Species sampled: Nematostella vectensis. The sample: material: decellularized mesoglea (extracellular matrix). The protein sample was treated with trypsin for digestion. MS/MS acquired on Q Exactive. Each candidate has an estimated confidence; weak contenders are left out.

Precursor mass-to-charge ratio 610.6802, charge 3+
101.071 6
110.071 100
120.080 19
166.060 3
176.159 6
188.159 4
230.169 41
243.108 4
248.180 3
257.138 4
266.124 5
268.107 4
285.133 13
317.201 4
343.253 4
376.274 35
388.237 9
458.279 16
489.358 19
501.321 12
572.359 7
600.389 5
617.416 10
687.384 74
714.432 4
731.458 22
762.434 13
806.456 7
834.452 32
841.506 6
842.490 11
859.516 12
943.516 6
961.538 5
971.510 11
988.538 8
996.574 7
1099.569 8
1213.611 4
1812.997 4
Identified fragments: imm. Q (101.071); imm. H (110.071); imm. F (120.080); cleaved tag (230.169); internal-QN (243.108); internal-FH-CO (257.138); internal-HQ (266.124); internal-FH (285.133); b1+ (317.201); y1+ (376.274); b2+ (388.237); y2+ (489.358); b3+ (501.321); b4+ (572.359); y3-NH3+ (600.389); y3+ (617.416); b5+ (687.384); y4-NH3+ (714.432); y4+ (731.458); a6+ (806.456); b6+ (834.452); y5-NH3+ (842.490); y5+ (859.516); a7+ (943.516); b7+ (971.510); y6+ (996.574); b8+ (1099.569); b9+ (1213.611)
Interpretation: [TMT6plex]-SAIADFHQNQLK[TMT6plex]
Match probability: 99%
Modifications: a TMT 6/10/11-plex tag on the N-terminus and a TMT 6/10/11-plex tag on K12
Theoretical neutral mass: 1829.0201 Da
Matched intensity: 87%
Bonds covered: 11 of 11
Protein: Ciliary microtubule inner protein 2A-C-like domain-containing protein (NEMVEDRAFT_v1g219959, A7SZG1)
Species: Nematostella vectensis
Neutral mass: 1829.019 Da
Residues whose order the peaks leave open: none